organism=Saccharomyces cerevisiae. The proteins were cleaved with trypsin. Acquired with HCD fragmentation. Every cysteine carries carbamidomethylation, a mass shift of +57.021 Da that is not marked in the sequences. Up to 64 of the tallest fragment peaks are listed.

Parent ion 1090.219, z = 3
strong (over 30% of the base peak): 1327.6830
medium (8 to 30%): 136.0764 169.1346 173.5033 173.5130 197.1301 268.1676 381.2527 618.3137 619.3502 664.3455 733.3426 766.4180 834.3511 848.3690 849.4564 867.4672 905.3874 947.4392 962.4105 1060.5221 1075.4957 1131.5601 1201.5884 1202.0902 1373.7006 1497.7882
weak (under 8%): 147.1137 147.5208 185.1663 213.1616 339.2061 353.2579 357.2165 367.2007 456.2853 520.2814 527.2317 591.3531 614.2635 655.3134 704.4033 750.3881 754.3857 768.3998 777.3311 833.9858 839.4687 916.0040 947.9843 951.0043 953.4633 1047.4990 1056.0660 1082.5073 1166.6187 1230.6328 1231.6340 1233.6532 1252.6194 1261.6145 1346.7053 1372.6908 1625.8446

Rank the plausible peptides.
LVYSGVFTPPTACSYGAGLPVAIVDDQDEVK, probability 0.99

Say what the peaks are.
136.08: Imm-Y, 147.11: y(1), 169.13: internal PV-CO, 185.17: a(2), 197.13: internal PV, 213.16: b(2), 268.17: internal GLP, 339.21: internal AGLP, 357.22: y(3)-H2O, 367.20: internal PPTA, 381.25: internal LPVA, 520.28: b(5), 527.23: internal PPTAC, 591.35: a(6), 614.26: internal PPTACS, 618.31: y(5), 619.35: b(6), 664.35: y(12) 2+, 733.34: y(6), 766.42: b(7), 839.47: a(8), 848.37: y(7), 849.46: b(8)-H2O, 867.47: b(8), 947.44: y(8), 1060.52: y(9), 1131.56: y(10), 1201.59: y(23) 2+, 1202.09: y(23) 2+ 13C, 1230.63: y(11), 1231.63: y(11) 13C, 1233.65: b(12), 1327.68: y(12), 1497.79: y(14), 1625.84: y(16)

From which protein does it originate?
Protein YGP1 (YGP1, P38616), residues 186 to 216.